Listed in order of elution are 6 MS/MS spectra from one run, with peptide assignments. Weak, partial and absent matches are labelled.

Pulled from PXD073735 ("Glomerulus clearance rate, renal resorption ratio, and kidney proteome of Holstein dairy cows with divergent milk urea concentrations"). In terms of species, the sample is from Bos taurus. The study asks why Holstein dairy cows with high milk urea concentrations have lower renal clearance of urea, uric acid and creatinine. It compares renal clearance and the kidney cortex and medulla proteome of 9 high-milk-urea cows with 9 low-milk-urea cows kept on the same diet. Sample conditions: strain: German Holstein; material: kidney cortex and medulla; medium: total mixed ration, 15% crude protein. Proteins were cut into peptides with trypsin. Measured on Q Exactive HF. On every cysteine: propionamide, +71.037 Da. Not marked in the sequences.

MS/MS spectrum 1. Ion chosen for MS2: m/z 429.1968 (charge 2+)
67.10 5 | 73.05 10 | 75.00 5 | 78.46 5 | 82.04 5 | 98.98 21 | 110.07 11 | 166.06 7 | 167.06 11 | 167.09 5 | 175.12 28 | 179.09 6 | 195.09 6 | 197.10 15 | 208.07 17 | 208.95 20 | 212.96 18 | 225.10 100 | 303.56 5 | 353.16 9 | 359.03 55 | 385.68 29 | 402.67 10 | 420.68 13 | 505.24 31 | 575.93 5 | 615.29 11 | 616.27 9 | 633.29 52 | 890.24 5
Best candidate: SHGSEGQR
Reliability: strong, 90%
Other candidates: none in contention
From protein: Olfactory receptor (A0ABI0NRX9) | Residues the ladder does not order: G3-Q7
Peak assignments: 110.07: immonium H | 167.09: internal HG-28 | 175.12: y(1) | 195.09: internal HG | 197.10: a(2) | 225.10: b(2) | 385.68: y(7)^2 | 420.68: prec-17^2 | 615.29: y(6)-18 | 616.27: y(6)-17 | 633.29: y(6)

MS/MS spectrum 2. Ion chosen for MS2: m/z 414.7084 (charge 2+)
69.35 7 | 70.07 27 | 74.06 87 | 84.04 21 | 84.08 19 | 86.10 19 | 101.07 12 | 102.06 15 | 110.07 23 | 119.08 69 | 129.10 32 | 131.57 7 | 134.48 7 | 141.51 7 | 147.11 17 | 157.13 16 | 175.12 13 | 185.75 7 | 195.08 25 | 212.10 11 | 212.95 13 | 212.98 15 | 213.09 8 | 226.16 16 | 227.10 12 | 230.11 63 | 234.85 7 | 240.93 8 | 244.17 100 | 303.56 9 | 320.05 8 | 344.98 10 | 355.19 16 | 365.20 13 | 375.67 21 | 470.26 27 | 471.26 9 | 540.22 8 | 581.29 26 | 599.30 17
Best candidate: TQEPEPK
Reliability: strong, 95%
Other candidates: none in contention
Residues the ladder does not order: T1-Q2, P4-E5
Peak assignments: 70.07: immonium P | 74.06: a(1) | 84.04: immonium E-18 | 84.08: immonium K-17 | 101.07: immonium Q | 102.06: immonium E | 129.10: y(1)-18 | 147.11: y(1) | 212.10: b(2)-18 | 213.09: b(2)-17 | 226.16: y(2)-18 | 227.10: internal EP | 230.11: b(2) | 244.17: y(2) | 470.26: y(4) | 581.29: y(5)-18 | 599.30: y(5)

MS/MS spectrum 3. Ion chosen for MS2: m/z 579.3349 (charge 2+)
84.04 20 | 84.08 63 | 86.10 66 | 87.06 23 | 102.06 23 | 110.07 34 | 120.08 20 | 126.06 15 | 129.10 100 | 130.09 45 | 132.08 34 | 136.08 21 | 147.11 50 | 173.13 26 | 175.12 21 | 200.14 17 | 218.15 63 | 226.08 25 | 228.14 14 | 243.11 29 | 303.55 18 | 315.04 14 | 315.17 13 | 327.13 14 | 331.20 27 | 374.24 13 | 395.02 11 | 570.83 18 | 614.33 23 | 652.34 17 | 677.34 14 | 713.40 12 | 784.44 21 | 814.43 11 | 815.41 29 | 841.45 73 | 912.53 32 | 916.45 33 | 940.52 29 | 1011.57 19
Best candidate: RTEINVAGVAK
Reliability: very strong, 99%
Other candidates: none in contention
From protein: Cordon-bleu WH2 repeat protein like 1 (COBLL1, A0A3Q1NNE9) | Residues the ladder does not order: R1-N5
Peak assignments: 84.04: immonium E-18 | 84.08: immonium K-17 | 86.10: immonium L/I | 87.06: immonium N | 102.06: immonium E | 129.10: y(1)-18 | 130.09: y(1)-17 | 147.11: y(1) | 200.14: y(2)-18 | 218.15: y(2) | 228.14: internal VAG | 374.24: y(4) | 570.83: prec-17^2 | 614.33: b(5) | 713.40: b(6) | 784.44: b(7) | 841.45: b(8) | 912.53: a(9) | 940.52: b(9) | 1011.57: b(10)

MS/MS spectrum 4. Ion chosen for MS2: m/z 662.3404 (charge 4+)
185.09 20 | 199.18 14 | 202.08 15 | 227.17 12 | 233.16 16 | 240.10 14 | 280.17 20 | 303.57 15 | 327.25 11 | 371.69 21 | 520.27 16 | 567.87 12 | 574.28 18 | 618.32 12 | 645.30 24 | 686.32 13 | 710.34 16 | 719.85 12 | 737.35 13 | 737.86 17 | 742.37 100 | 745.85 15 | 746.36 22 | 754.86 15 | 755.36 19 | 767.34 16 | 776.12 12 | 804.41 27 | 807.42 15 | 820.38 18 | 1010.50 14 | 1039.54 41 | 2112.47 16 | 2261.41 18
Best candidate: QDEKDKPQANVPSAVPSLPAGSGPEK
Reliability: weak, 60%
Other candidates: something unlisted (weak, 40%)
Peak assignments: 185.09: internal PS | 202.08: internal GSG | 371.69: y(8)^2 | 520.27: y(11)^2 | 574.28: y(6) | 710.34: b(13)-18^2 | 742.37: y(8) | 746.36: b(14)-17^2 | 754.86: b(14)^2 | 755.36: b(14)^2+i | 804.41: b(15)^2 | 1039.54: y(11)

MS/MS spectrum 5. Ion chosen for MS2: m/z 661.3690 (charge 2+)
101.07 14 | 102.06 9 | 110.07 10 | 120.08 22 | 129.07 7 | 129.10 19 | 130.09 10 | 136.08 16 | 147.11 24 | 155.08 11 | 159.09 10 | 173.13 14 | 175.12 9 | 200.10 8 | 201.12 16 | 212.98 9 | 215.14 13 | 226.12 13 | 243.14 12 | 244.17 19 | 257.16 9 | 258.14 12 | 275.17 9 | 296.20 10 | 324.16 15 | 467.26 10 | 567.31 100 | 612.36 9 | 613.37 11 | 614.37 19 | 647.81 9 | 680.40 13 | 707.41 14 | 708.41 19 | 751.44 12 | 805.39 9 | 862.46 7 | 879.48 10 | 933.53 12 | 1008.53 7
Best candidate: LSLEQALPPEPK
Reliability: very strong, 99%
Other candidates: none in contention
From protein: Fas associated factor 1 (FAF1, A0A3Q1MGZ7) | Residues the ladder does not order: L1-S2, P8-E10
Peak assignments: 101.07: immonium Q | 102.06: immonium E | 129.10: y(1)-18 | 130.09: y(1)-17 | 147.11: y(1) | 173.13: a(2) | 200.10: internal QA | 201.12: b(2) | 215.14: internal LE-28 | 243.14: internal LE | 244.17: y(2) | 296.20: b(3)-18 | 324.16: internal PPE | 567.31: y(5) | 680.40: y(6) | 751.44: y(7) | 862.46: y(8)-17 | 879.48: y(8) | 1008.53: y(9)

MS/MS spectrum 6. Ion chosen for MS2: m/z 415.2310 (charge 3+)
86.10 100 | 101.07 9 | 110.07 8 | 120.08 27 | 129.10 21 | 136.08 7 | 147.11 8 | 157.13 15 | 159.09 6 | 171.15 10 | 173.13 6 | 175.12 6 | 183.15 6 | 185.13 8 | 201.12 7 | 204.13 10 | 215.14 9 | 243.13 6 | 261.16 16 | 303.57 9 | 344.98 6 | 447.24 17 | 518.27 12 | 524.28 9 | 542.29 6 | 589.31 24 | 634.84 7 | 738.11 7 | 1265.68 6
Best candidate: ALQASALAAWGGK
Reliability: very strong, 99%
Other candidates: none in contention
From protein: Fructose-bisphosphate aldolase B (ALDOB, Q3T0S5) | Residues the ladder does not order: A1-L2, Q3-A6
Peak assignments: 86.10: immonium L/I | 101.07: immonium Q | 129.10: y(1)-18 | 147.11: y(1) | 157.13: a(2) | 159.09: immonium W | 185.13: b(2) | 204.13: y(2) | 261.16: y(3) | 447.24: y(4) | 518.27: y(5) | 524.28: b(6)-18 | 542.29: b(6) | 589.31: y(6)